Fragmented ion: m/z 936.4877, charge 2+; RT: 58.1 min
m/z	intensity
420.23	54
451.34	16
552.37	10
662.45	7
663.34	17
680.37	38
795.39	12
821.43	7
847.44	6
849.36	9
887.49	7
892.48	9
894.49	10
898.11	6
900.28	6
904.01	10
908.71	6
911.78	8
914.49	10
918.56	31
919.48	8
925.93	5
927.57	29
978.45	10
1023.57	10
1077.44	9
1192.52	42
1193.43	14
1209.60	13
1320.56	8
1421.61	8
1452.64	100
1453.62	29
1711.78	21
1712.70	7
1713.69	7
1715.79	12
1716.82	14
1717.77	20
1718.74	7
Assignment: (+304.21)-N(+0.98)GWGEEVDQTK(+304.21) (0.98)
Modified residues: a TMTpro tag on the N-terminus, deamidation on N1 and a TMTpro tag on K11
Theoretical neutral mass: 1870.9558 Da
Precursor mass error: +2.7 ppm
Explained intensity: 69%
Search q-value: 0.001
Organism: Homo sapiens
Neutral mass: 1870.961 Da
Residues whose order the peaks leave open: G2-W3, G4-E5
Peak identities: 420.23 is b(1), 451.34 is y(1), 552.37 is y(2), 662.45 is y(3)-18, 663.34 is b(3), 680.37 is y(3), 795.39 is y(4), 821.43 is a(5), 849.36 is b(5), 894.49 is y(5), 927.57 is precursor-18^2, 978.45 is b(6), 1023.57 is y(6), 1077.44 is b(7), 1192.52 is b(8), 1193.43 is b(8) 13C, 1209.60 is y(8), 1320.56 is b(9), 1421.61 is b(10), 1452.64 is y(10), 1453.62 is y(10) 13C

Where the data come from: organism=Homo sapiens. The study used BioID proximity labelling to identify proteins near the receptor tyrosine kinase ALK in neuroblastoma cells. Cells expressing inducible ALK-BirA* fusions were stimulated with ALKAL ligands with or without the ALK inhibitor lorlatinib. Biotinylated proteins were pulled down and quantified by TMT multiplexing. Conditions of this sample: strain: neuroblastoma cell line expressing inducible ALK-BirA*; material: cells; extract: streptavidin pull-down of biotinylated proteins. Protease for the digest: trypsin. The peptide ions were fragmented by CID; the mass spectrometer was Orbitrap Fusion Lumos. Fragments were measured at unit resolution, so match them within 0.5 m/z.